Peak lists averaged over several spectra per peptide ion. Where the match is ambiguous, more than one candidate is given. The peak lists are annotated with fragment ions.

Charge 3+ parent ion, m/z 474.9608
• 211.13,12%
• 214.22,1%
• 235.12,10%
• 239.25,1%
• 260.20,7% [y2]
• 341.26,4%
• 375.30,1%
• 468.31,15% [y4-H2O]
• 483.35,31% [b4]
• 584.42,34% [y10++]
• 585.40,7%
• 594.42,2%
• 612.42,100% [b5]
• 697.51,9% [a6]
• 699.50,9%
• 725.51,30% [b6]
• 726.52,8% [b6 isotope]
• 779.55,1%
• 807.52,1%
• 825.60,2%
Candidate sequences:
  RVLNELVLEPLK - 0.90
Modified residues: none; Formula: C65H115N17O18

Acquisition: The biological source of the sample is Zea mays. Fragmentation used: HCD. Fragment m/z values are accurate only to about 0.5.